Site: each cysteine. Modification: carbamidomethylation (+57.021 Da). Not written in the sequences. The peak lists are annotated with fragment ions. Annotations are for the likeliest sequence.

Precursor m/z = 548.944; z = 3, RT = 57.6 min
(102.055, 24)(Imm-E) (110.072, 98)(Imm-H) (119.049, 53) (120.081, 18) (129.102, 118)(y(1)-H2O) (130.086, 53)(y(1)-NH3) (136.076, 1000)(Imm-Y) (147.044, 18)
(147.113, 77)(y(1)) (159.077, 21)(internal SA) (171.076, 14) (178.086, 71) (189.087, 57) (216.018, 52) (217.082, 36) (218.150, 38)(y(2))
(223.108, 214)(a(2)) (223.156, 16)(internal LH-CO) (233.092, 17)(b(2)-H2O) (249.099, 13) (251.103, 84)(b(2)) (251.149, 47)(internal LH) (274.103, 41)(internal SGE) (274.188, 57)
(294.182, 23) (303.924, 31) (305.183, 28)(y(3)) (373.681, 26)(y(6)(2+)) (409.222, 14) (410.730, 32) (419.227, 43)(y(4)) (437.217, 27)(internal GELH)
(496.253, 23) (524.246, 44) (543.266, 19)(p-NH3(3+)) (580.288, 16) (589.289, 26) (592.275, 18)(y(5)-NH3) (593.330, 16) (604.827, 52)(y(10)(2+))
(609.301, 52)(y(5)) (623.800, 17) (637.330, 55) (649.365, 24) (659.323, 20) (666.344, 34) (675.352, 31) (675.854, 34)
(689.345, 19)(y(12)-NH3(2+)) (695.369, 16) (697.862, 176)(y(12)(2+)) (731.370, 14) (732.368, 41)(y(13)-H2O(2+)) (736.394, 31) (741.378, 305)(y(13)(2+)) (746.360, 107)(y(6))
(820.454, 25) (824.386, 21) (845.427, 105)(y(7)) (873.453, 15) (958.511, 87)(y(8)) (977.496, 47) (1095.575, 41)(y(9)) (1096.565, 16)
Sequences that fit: {"YSGELHLVHW(kyn)NSAK": "90%"}
Mods: oxidation to kynurenine on W10; Elemental formula: C74H109N21O22; Cleavages seen: 12 of 13; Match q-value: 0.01

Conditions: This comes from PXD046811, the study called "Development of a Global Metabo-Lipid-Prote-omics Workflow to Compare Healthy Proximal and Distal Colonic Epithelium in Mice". Sampled organism(s): Mus musculus. Sample details: genotype: wild type; health: healthy. The digest was prepared with trypsin. Spectra were acquired by HCD fragmentation; the instrument was Q Exactive HF-X.